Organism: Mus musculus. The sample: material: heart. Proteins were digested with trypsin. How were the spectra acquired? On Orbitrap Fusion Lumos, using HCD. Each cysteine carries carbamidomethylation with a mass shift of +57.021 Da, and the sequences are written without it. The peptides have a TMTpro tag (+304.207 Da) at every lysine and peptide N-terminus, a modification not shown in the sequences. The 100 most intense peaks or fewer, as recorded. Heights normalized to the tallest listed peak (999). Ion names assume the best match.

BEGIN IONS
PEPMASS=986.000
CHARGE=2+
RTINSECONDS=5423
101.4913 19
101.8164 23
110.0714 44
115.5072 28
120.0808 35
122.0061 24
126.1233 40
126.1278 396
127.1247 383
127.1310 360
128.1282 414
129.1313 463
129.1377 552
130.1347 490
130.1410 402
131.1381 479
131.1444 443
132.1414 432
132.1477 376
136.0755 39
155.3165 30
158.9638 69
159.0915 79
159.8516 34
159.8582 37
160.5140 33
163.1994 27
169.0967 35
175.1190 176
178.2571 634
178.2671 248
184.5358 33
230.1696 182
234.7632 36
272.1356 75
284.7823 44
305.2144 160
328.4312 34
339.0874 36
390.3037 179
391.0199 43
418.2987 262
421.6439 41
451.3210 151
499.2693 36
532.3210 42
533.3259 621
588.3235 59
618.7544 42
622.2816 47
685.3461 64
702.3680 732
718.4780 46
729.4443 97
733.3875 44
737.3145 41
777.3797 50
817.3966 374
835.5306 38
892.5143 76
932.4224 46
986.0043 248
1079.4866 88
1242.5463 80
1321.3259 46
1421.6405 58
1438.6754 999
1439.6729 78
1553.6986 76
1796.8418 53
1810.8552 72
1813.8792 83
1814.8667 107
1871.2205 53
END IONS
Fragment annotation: 175.1190 y1; 588.3235 y4; 702.3680 y5; 817.3966 y6; 932.4224 y7; 1079.4866 y8; 1242.5463 y9; 1438.6754 y11; 1553.6986 y12; 418.2987 b1; 533.3259 b2; 729.4443 b4; 892.5143 b5; 272.1356 y2-NH3; 685.3461 y5-NH3; 1421.6405 y11-NH3; 390.3037 a1; 986.0043 precursor^2; 737.3145 internal PVYFDD; 120.0808 imm F; 136.0755 imm Y; 159.0915 imm W; 305.2144 tag ion; 126.1233 tag reporter; 126.1278 tag reporter; 127.1247 tag reporter; 127.1310 tag reporter; 128.1282 tag reporter; 129.1313 tag reporter; 129.1377 tag reporter; 130.1347 tag reporter; 130.1410 tag reporter; 131.1381 tag reporter; 131.1444 tag reporter; 132.1414 tag reporter; 132.1477 tag reporter; 1439.6729 y11 isotope
Proposed peptide: IDPVYFDDNWLNR
Reliability: 0.99
Modified residues: only the fixed ones | Calculated monoisotopic mass: 1969.9859 Da | Bond coverage: 9 of 12 | Protein: Protein Hook homolog 3 (Hook3, Q8BUK6) | Residues: 48-60 | Taxon: Mus musculus | Order not shown by the fragments: P3-V4, W10-N12